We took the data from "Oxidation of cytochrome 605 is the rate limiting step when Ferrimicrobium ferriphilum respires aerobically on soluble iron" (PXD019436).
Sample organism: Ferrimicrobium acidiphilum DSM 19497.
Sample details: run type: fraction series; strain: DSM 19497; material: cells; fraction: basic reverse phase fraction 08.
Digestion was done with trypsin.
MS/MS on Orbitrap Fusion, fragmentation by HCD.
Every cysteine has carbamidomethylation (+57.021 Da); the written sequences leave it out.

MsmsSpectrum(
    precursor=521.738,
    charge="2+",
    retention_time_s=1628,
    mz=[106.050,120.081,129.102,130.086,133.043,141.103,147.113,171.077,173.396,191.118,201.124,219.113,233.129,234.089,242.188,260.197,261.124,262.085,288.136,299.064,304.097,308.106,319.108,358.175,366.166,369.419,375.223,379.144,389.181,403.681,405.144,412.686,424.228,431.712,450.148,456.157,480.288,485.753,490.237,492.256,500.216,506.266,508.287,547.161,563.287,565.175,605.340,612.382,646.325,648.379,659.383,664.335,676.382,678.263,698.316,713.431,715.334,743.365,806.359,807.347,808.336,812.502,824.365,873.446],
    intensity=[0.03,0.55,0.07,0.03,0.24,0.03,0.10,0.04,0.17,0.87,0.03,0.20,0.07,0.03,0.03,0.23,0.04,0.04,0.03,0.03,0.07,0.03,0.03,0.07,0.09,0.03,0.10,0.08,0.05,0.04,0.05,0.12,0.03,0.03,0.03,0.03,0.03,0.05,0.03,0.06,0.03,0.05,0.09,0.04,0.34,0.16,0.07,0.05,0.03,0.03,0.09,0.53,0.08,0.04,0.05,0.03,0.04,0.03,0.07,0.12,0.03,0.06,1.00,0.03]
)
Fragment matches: 147.113 [y1], 260.197 [y2], 375.223 [y3], 506.266 [y4], 563.287 [y5], 664.335 [y6], 824.365 [y7], 412.686 [y7++], 219.113 [b2], 379.144 [b3], 129.102 [y1-H2O], 130.086 [y1-NH3], 242.188 [y2-H2O], 646.325 [y6-H2O], 806.359 [y7-H2O], 403.681 [y7-H2O++], 191.118 [a2], 234.089 [int CT-CO], 262.085 [int CT], 304.097 [int GMD], 308.106 [int FC], 319.108 [int CTG], 405.144 [int TGMD], 450.148 [int CTGM], 120.081 [F immonium], 133.043 [C(cam) immonium]
Best hit: AFCTGMDLK
Match probability: 99%
Modified residues: only the fixed ones; Matched intensity: 71%; Bond coverage: 7 of 8; From protein: Carnitinyl-CoA dehydratase (caiD, A0A0D8FTJ5); Species: Ferrimicrobium acidiphilum; Precursor neutral mass: 1041.461 Da